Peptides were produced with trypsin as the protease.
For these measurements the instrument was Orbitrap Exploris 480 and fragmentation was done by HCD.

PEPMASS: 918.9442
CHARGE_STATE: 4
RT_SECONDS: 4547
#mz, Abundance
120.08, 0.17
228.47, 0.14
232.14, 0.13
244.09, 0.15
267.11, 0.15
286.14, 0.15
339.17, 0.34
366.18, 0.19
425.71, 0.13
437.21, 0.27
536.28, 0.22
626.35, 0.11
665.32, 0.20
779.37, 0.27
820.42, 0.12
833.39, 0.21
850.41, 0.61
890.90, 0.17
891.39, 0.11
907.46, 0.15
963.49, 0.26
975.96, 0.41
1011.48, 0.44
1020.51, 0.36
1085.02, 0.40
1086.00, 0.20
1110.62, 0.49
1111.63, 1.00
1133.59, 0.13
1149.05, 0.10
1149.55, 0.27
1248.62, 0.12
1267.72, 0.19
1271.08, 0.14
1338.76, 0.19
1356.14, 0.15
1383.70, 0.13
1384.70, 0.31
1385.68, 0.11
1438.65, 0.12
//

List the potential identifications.
(+42.01)-SHVAVENALGLDQQFAGLDLNSSDNQSGGSTASKGR
Match probability: 99%

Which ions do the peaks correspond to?
232.14 y2, 820.42 y9, 907.46 y10, 1149.55 y12, 1438.65 y15, 833.39 y17++, 890.90 y18++, 975.96 y20++, 1011.48 y21++, 1085.02 y22++, 1149.05 y23++, 267.11 b2, 366.18 b3, 437.21 b4, 536.28 b5, 665.32 b6, 779.37 b7, 850.41 b8, 425.71 b8++, 963.49 b9, 1020.51 b10, 1133.59 b11, 1248.62 b12, 244.09 internal EN, 286.14 internal GLD, 120.08 F immonium

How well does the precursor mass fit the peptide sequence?
Theoretical m/z = 918.9426, thus error = +1.8 ppm.

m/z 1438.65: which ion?
m/z 1438.65 is labelled y15, which refers to the last 15 residues (SSDNQSGGSTASKGR), charge 1+.

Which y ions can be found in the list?
y2, y9, y10, y12, y15, y17, y18, y20, y21, y22 and y23.